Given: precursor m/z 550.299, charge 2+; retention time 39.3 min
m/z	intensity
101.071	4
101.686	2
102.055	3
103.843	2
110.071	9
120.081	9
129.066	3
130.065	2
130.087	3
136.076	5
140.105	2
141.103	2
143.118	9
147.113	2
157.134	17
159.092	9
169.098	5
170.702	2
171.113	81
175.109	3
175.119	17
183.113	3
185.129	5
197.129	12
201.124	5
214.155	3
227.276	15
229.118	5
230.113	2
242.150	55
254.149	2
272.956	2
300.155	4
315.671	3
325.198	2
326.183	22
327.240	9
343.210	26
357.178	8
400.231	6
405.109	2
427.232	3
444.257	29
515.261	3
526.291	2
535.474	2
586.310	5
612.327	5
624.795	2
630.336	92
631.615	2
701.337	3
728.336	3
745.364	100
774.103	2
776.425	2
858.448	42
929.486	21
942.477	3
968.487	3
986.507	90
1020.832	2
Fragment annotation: 175.119 (y1), 343.210 (y3), 444.257 (y4), 630.336 (y5), 315.671 (y5++), 745.364 (y6), 858.448 (y7), 929.486 (y8), 986.507 (y9), 171.113 (b2), 242.150 (b3), 325.198 (y3-H2O), 326.183 (y3-NH3), 427.232 (y4-NH3), 612.327 (y5-H2O), 728.336 (y6-NH3), 968.487 (y9-H2O), 143.118 (a2), 214.155 (a3), 101.071 (int(GA-CO)), 129.066 (int(GA)), 141.103 (int(PA-CO)), 157.134 (int(AL-CO)), 169.098 (int(PA)), 185.129 (int(AL)), 201.124 (int(LD-CO)), 229.118 (int(LD)), 300.155 (int(ALD)), 357.178 (int(GALD)), 159.092 (Imm-W)
Best match: IGALDWTPAR
Est. probability: 99%
Other possibilities: none in contention
Modified residues: none | Formula: C50H78N14O14 | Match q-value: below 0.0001 | Neutral mass: 1098.583 Da | Residues the ladder does not order: P8-A9

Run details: Proteolysis was carried out with trypsin. Fragmentation technique: HCD.